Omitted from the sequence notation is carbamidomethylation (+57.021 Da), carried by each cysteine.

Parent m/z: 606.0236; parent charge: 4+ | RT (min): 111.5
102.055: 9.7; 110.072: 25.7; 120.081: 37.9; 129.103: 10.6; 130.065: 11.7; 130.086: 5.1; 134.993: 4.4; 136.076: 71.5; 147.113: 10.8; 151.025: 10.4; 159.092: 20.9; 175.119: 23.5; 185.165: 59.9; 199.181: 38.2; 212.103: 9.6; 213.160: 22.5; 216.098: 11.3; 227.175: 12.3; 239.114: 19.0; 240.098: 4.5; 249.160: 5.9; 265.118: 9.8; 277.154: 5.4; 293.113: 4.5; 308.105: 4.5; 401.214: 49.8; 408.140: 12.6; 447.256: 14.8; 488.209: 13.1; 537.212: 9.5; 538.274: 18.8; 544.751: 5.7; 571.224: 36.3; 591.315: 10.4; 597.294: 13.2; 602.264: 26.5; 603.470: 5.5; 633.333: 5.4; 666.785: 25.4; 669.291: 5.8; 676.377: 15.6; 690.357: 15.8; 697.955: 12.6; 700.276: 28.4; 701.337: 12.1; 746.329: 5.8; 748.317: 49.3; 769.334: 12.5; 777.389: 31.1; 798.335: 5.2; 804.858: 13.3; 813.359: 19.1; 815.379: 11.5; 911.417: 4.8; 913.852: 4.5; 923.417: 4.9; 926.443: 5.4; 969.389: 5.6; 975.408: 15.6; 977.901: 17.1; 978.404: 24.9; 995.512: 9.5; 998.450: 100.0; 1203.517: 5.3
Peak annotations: 175.119 y1 +R; 401.214 y3 +PE; 538.274 y4 +H; 701.337 y5 +Y; 815.379 y6 +N; 975.408 y7 +C; 488.209 y7^2+; 544.751 y8^2+ +L; 1203.517 y9 +D; 602.264 y9^2+; 666.785 y10^2+ +E; 748.317 y11^2+ +Y; 804.858 y12^2+ +I; 308.105 b2 +FC; 537.212 b4 +TQ; 700.276 b5 +Y; 813.359 b6 +I; 926.443 b7 +I; 998.450 y15-NH3^2+; 199.181 internal-II-CO; 227.175 internal-II; 249.160 internal-YI-CO; 265.118 internal-YE-CO; 277.154 internal-YI; 293.113 internal-YE; 408.140 internal-YED; 102.055 E immonium; 110.072 H immonium; 120.081 F immonium; 136.076 Y immonium
Assignment: FCTQYIIYEDLCNYHPER - 0.99
Modified residues: only the fixed ones
Formula: C108H153N27O33S2
Theoretical neutral mass: 2420.0566 Da
Mass error: +3.6 ppm
Protein: BRCA1-associated RING domain protein 1 (BARD1, Q99728)
Observed mass: 2420.065 Da

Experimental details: Organism of origin: Homo sapiens. Sample details: strain: U2OS; material: cells; method: Q Exactive HF. Enzymatic digestion was performed using trypsin. The technique used to fragment the peptides was HCD.